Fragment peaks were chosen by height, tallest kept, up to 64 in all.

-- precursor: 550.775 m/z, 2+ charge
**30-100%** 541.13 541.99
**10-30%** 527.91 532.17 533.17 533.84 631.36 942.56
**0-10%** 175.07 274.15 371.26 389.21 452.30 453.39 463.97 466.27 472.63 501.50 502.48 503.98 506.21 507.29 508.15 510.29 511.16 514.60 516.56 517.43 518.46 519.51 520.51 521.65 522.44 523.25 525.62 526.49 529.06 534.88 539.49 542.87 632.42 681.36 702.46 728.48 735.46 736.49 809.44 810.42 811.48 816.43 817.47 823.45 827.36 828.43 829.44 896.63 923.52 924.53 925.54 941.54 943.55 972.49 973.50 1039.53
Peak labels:
ion	m/z
y1	175.07
y2	274.15
y3	389.21
b5-H2O	452.30
y5	631.36
y5+i	632.42
y6	702.46
b8-H2O	809.44
y7	816.43
y7+i	817.47
b8	827.36
b8+i	828.43
Putative peptide: VGQNANQDVR (99%)
Molecular formula: C43H73N17O17
Explained intensity: 14%
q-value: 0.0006
Precursor neutral mass: 1099.535 Da
Order not fixed by the main ion series: V1-Q3, N6-Q7

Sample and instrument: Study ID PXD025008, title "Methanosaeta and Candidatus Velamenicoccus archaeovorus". Sample conditions: run type: fraction series; organism: Methanosaeta and Candidatus Velamenicoccus archaeovorus (enrichment culture); material: cells; medium: methanogenic medium with limonene as carbon source; fraction: gel slice 10. Protein digestion was performed with trypsin. Instrument: LTQ Orbitrap Velos; fragmentation: CID. Fragment masses are of low resolution, good to about 0.5 m/z.